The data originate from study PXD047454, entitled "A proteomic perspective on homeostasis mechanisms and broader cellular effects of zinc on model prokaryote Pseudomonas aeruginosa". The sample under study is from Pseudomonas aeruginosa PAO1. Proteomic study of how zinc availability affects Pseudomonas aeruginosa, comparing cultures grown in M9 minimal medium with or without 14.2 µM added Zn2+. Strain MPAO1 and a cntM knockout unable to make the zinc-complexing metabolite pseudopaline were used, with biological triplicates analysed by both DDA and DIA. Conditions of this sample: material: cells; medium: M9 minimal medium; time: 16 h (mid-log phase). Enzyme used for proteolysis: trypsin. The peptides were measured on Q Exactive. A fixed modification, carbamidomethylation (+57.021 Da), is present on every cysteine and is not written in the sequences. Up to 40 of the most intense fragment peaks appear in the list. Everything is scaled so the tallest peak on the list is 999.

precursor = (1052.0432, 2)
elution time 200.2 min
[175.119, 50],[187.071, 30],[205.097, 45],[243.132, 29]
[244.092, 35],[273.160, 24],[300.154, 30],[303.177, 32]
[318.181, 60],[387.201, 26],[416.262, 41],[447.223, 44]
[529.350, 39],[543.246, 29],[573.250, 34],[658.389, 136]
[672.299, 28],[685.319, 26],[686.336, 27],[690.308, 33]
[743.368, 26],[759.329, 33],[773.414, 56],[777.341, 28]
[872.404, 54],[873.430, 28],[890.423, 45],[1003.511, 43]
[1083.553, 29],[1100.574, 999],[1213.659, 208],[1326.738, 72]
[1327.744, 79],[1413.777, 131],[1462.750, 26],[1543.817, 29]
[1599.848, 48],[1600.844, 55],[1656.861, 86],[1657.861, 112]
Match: FGLEGGESLIPMVDEIIQR [0.99]
Modifications: none
Intensity explained: 56%
Bonds covered: 14 of 18
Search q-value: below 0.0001
Protein: 2-oxoglutarate dehydrogenase E1 component (sucA, Q9I3D3)
Location: 233-251
Residues the ladder does not order: F1-G2, G6-E7, P11-V13
Fragment matches: y1 175.119, int. EG 187.071, b2 205.097, int. LE 243.132, int. EGG 244.092, int. GLE 300.154, y2 303.177, b3 318.181, y3 416.262, b4 447.223, y4 529.350, y5 658.389, b7-H2O 672.299, int. PMVDEI 685.319, b7 690.308, b8-H2O 759.329, y6 773.414, b8 777.341, b9 890.423, b10 1003.511, y9-NH3 1083.553, y10 1213.659, y11 1326.738, y11 isotope 1327.744, y12 1413.777, y14 1599.848, y14 isotope 1600.844, y15 1656.861, y15 isotope 1657.861